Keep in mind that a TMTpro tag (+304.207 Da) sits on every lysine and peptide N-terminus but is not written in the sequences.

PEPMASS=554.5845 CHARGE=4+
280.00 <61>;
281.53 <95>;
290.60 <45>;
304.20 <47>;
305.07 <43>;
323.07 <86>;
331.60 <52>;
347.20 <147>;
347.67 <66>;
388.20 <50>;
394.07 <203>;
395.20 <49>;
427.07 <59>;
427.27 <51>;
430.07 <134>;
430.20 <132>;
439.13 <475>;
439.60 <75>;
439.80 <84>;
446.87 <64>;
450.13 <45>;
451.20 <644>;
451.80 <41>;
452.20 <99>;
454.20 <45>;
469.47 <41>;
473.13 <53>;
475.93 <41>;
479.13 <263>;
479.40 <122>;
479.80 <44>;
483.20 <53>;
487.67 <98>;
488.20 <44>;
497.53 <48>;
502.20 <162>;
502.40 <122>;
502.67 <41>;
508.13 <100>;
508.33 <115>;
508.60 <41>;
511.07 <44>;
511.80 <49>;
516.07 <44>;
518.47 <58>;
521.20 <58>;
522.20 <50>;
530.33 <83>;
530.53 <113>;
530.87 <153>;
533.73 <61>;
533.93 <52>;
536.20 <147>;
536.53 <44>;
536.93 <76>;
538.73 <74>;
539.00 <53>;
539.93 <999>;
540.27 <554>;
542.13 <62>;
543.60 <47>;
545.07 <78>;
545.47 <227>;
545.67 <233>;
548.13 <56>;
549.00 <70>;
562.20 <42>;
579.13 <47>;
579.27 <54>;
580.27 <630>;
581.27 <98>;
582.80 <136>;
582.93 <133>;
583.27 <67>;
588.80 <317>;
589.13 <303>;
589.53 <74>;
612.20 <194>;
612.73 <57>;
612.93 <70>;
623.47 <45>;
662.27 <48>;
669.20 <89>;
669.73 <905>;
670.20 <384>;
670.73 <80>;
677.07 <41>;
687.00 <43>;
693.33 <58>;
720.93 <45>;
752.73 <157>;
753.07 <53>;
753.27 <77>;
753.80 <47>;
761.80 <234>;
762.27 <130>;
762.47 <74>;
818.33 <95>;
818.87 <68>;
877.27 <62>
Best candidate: MLIEKDPSLEK
Confidence: 98%
Chemical formula: C81[13C]21H174N16[15N]6O28S
Monoisotopic mass: 2214.3115 Da
Precursor mass error: -1.2 ppm
Backbone bonds with an ion: 4 of 10
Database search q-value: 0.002
Taxon: Homo sapiens
Precursor neutral mass: 2214.309 Da
Assigned peaks: 669.73: b6^2 | 451.20: y1 | 580.27: y2 | 439.13: y5^2 | 761.80: b8^2 | 347.20: y3^2 | 581.27: y2 iso1

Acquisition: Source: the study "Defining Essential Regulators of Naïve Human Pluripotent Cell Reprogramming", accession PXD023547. Source organism: Homo sapiens. Sample details: material: pluripotent stem cell chromatin; extract: anti-PCGF3+5 chromatin immunoprecipitation (RIME). enzyme=trypsin. Mass spectrometer: Orbitrap Fusion Lumos. Fragmentation method: CID. Low-resolution MS/MS; allow 0.5 m/z on fragment masses.